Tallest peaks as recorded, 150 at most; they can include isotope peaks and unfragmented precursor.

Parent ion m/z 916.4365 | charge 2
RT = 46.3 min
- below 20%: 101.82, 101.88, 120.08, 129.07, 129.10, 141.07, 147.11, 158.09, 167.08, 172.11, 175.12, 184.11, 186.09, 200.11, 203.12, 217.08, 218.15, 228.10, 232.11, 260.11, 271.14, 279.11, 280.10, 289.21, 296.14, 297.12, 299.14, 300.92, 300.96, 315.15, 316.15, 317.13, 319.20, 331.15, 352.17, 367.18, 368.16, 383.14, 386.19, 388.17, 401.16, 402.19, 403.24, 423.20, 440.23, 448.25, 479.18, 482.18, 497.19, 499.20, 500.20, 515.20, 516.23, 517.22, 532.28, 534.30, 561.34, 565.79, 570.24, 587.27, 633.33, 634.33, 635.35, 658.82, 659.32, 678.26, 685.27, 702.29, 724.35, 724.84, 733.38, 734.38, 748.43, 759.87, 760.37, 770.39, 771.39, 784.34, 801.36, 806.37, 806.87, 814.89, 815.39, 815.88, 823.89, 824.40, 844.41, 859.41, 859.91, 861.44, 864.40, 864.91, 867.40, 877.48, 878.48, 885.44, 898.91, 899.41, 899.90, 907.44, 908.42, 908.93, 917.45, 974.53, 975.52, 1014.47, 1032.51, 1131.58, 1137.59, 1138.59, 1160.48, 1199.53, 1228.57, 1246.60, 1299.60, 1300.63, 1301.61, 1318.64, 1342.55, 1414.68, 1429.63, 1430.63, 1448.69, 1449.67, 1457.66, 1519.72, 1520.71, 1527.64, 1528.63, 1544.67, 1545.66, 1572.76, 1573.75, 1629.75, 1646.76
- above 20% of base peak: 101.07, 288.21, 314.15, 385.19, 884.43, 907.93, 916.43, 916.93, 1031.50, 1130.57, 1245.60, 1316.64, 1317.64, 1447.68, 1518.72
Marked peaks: 175.12 [y1] | 288.21 [y2] | 403.24 [y3] | 532.28 [y4] | 633.33 [y5] | 770.39 [y6] | 884.43 [y7] | 1031.50 [y8] | 1130.57 [y9] | 565.79 [y9 2+] | 1245.60 [y10] | 1316.64 [y11] | 658.82 [y11 2+] | 1447.68 [y12] | 724.35 [y12 2+] | 1518.72 [y13] | 759.87 [y13 2+] | 823.89 [y14 2+] | 859.41 [y15 2+] | 186.09 [b2] | 314.15 [b3] | 385.19 [b4] | 516.23 [b5] | 587.27 [b6] | 702.29 [b7] | 801.36 [b8] | 1199.53 [b11] | 1429.63 [b13] | 1544.67 [b14] | 867.40 [y7-NH3] | 1014.47 [y8-NH3] | 1228.57 [y10-NH3] | 1629.75 [y14-NH3] | 814.89 [y14-H2O 2+] | 815.39 [y14-NH3 2+] | 296.14 [b3-H2O] | 297.12 [b3-NH3] | 367.18 [b4-H2O] | 368.16 [b4-NH3] | 499.20 [b5-NH3] | 570.24 [b6-NH3] | 685.27 [b7-NH3] | 784.34 [b8-NH3] | 1527.64 [b14-NH3] | 158.09 [a2] | 907.44 [prec-H2O 2+] | 907.93 [prec-NH3 2+] | 916.43 [prec 2+] | 172.11 [internal AQ-CO] | 200.11 [internal AQ] | 271.14 [internal AQA] | 331.15 [internal QAM] | 402.19 [internal AQAM] | 101.07 [immonium Q] | 120.08 [immonium F] | 289.21 [y2 isotope] | 315.15 [b3 isotope] | 386.19 [b4 isotope] | 659.32 [y11 2+ isotope] | 724.84 [y12 2+ isotope] | 760.37 [y13 2+ isotope] | 771.39 [y6 isotope] | 824.40 [y14 2+ isotope] | 859.91 [y15 2+ isotope] | 885.44 [y7 isotope] | 908.42 [prec-NH3 2+ isotope] | 908.93 [prec-NH3 2+ 2nd isotope] | 916.93 [prec 2+ isotope] | 1032.51 [y8 isotope] | 1131.58 [y9 isotope] | 1246.60 [y10 isotope] | 1317.64 [y11 isotope] | 1318.64 [y11 2nd isotope] | 1448.69 [y12 isotope] | 1519.72 [y13 isotope] | 1520.71 [y13 2nd isotope]
First choice: NAQAMADVFNHTEDIR
Match probability: 99%
Mods: none; Chemical formula: C76H118N24O27S; Mass error: +14.5 ppm; Explained intensity: 79%; Backbone bonds with an ion: 15 of 15; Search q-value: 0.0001; Protein's organism: Leuconostoc gasicomitatum; Stretches of unproven order: none

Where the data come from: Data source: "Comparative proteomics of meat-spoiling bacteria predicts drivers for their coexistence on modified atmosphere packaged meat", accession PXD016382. Sample conditions: material: bacterial cells; medium: meat simulation medium; time: exponential growth phase. Digested with trypsin. These are HCD spectra acquired on Q Exactive HF-X.